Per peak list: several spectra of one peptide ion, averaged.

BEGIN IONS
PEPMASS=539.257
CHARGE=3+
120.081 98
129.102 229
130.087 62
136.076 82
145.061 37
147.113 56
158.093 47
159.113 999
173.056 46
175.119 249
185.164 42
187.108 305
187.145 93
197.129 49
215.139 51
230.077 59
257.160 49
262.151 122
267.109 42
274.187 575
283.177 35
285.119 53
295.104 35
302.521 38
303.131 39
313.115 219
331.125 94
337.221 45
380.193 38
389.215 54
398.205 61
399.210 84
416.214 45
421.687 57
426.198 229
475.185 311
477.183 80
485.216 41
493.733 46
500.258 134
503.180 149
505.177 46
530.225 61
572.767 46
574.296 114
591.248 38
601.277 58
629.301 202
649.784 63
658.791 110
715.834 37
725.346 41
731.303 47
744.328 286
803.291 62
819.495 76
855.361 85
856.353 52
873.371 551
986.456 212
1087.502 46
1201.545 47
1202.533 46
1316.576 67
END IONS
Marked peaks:
m/z 175.119: y1
m/z 262.151: y2
m/z 399.210: y3
m/z 500.258: y4
m/z 629.301: y5
m/z 744.328: y6
m/z 873.371: y7
m/z 986.456: y8
m/z 493.733: y8++
m/z 1087.502: y9
m/z 572.767: y10++
m/z 1201.545: y11
m/z 601.277: y11++
m/z 1316.576: y12
m/z 658.791: y12++
m/z 187.108: b2
m/z 158.093: y1-NH3
m/z 855.361: y7-H2O
m/z 485.216: y8-NH3++
m/z 649.784: y12-H2O++
m/z 159.113: a2
m/z 145.061: int(N(+0.98)G-CO)
m/z 173.056: int(N(+0.98)G)
m/z 187.145: int(TI-CO)
m/z 197.129: int(TI-H2O)
m/z 215.139: int(TI)
m/z 230.077: int(N(+0.98)GG)
m/z 331.125: int(N(+0.98)GGT)
m/z 856.353: y7-H2O isotope
m/z 1202.533: y11 isotope
ID: SVIN(+0.98)GGTIEDETHSR
Probability: 99%
Also possible: -
Elemental formula: C65H106N20O28 | Theoretical neutral mass: 1614.7485 Da | Residues the ladder does not order: S1-V2

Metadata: organism=Escherichia coli. Fragmentation | HCD.